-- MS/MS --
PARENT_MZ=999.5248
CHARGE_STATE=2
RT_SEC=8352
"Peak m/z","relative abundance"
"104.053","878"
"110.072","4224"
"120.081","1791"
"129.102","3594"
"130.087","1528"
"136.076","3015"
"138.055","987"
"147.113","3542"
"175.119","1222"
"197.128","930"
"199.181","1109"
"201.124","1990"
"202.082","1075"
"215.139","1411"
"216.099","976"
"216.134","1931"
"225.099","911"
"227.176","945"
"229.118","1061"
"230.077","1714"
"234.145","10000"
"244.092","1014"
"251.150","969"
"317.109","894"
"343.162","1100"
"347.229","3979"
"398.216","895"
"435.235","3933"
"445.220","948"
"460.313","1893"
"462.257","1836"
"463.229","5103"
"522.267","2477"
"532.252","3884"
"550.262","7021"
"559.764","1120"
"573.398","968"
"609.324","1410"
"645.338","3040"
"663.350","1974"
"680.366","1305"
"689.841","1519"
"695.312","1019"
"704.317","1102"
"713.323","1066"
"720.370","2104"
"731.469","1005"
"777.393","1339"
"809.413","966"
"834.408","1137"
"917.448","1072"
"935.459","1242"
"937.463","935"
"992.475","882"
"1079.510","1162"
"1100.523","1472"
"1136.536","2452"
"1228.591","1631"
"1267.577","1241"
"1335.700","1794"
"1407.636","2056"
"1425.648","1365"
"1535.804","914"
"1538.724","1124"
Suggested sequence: [Gln->pyro-Glu]-QLTHSLGGGTGSGMGTLLLSK, 0.50; alternatively [Gln->pyro-Glu]-QLTHSLGGGTGSGMGTLLISK, 0.50
Observed mass: 1997.035 Da
Fragment assignments, assuming the first: 234.145 (y_2) | 550.262 (b_5) | 463.229 (b_4) | 110.072 (Imm-H) | 347.229 (y_3) | 435.235 (a_4) | 532.252 (b_5-H2O) | 129.102 (y_1-H2O) | 147.113 (y_1) | 645.338 (b_6-H2O) | 522.267 (a_5) | 1136.536 (b_13) | 720.370 (b_7) | 1407.636 (b_16-H2O) | 201.124 (int SL) | 663.350 (b_6) | 216.134 (y_2-H2O) | 460.313 (y_4) | 1335.700 (y_15) | 130.087 (y_1-NH3) | 215.139 (int LT) | 1425.648 (b_16) | 777.393 (b_8) | 935.459 (b_10) | 1267.577 (b_14) | 1079.510 (b_12) | 834.408 (b_9) | 1538.724 (b_17) | 559.764 (b_13-H2O^2) | 199.181 (int LL-CO) | 704.317 (b_16-H2O^2) | 202.082 (int GSG) | 917.448 (b_10-H2O) | 713.323 (b_16^2) | 731.469 (y_7) | 216.099 (int GGT) | 573.398 (y_5) | 445.220 (b_4-H2O) | 227.176 (int LL) | 197.128 (a_2) | 1535.804 (y_17) | 225.099 (int HS) | 992.475 (b_11) | 104.053 (Imm-M)

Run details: Derived from Homo sapiens. Recorded for this sample: material: breast tumour tissue (FFPE) spiked with super-SILAC mix. Fragmentation by HCD.